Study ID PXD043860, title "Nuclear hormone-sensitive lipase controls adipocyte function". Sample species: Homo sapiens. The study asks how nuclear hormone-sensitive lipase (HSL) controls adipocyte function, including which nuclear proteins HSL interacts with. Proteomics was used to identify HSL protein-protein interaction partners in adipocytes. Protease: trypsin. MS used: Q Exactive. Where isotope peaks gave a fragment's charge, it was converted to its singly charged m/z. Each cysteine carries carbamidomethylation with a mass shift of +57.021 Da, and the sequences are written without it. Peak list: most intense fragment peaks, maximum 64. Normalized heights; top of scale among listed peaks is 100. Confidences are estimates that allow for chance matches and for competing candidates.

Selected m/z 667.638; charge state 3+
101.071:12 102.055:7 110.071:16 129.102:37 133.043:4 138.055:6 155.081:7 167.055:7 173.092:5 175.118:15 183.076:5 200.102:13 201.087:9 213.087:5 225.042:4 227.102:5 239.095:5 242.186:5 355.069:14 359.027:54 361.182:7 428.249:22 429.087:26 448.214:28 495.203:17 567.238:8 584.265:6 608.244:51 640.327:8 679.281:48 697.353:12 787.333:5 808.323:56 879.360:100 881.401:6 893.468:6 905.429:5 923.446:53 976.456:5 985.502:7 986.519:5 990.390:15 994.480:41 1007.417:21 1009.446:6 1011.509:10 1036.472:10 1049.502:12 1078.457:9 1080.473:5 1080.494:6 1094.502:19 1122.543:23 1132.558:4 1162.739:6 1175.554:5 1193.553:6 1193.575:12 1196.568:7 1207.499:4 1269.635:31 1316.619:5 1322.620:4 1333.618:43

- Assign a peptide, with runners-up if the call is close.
  IKADPDGPEAQAEACSGER
ID confidence: confident

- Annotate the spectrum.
  immonium Q	101.07
immonium E	102.06
immonium C(cam)	133.04
int. GP	155.08
int. EA-CO	173.09
y1	175.12
int. EA-H2O	183.08
int. AQ	200.10
int. EA	201.09
int. DP	213.09
int. PE	227.10
b2	242.19
y3	361.18
b4	428.25
y4	448.21
y9-H2O^2	495.20
int. PDGPEA	567.24
y5	608.24
b6	640.33
y6	679.28
b7	697.35
y15^2	787.33
y7	808.32
y8	879.36
b9-H2O	905.43
b9	923.45
y9-NH3	990.39
b10	994.48
y9	1007.42
y10	1078.46
b11	1122.54
b12	1193.58
y11	1207.50
b13	1322.62

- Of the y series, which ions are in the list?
  y1, y3, y4, y5, y6, y7, y8, y9, y10, y11 and y15.

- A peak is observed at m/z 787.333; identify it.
  The ion y15^2 accounts for m/z 787.333: the last 15 residues (PDGPEAQAEACSGER), charge 2+.

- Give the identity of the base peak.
  The ion y8 accounts for m/z 879.360: the last 8 residues (AEACSGER), charge 1+.